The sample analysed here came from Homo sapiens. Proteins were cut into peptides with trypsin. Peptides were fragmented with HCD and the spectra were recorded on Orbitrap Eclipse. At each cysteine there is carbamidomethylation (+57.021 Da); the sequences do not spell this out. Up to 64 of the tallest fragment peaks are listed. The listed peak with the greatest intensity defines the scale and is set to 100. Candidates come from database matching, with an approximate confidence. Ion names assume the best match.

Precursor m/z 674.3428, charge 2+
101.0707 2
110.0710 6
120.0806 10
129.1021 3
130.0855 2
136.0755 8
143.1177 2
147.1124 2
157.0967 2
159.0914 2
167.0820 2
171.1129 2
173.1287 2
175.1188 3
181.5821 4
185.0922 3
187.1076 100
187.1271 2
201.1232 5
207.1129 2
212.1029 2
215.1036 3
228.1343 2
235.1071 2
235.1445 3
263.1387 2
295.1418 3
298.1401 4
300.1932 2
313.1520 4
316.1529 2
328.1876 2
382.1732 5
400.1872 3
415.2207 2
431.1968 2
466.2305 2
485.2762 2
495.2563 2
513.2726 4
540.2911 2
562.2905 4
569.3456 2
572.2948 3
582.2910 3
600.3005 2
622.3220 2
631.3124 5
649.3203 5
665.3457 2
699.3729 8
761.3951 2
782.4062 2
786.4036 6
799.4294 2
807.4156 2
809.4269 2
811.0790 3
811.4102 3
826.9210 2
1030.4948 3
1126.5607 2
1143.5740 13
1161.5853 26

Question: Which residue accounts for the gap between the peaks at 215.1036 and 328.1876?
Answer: Gap of 113.0840 observed, consistent with residue mass 113.0841 for leucine or isoleucine (L/I).

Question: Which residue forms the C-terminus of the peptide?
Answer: A, that is, alanine.

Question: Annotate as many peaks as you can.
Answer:
| m/z | ion |
|---|---|
| 187.1076 | y2 |
| 1161.5853 | b11 |
| 1143.5740 | b11-H2O |
| 120.0806 | imm F |
| 699.3729 | y7 |
| 786.4036 | y8 |
| 649.3203 | b6 |
| 631.3124 | b6-H2O |
| 201.1232 | int(LS) |
| 313.1520 | int(PSQ) |
| 562.2905 | b5 |
| 298.1401 | int(DLS-H2O) |
| 513.2726 | int(PSQSL) |
| 215.1036 | b2 |
| 1030.4948 | b10-H2O |
| 295.1418 | int(PSQ-H2O) |
| 400.1872 | int(SPSQ) |
| 185.0922 | int(SP) |
| 415.2207 | b4 |
| 665.3457 | p-H2O 2+ |
| 300.1932 | y3 |
| 207.1129 | int(SF-CO) |
| 235.1071 | int(SF) |
| 157.0967 | int(SP-CO) |
| 173.1287 | int(LS-CO) |
| 328.1876 | b3 |
| 101.0707 | imm Q |
| 167.0820 | int(SP-H2O) |
| 316.1529 | int(DLS) |

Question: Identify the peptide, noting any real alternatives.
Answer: VDLSFSPSQSLPA (confidence 99%)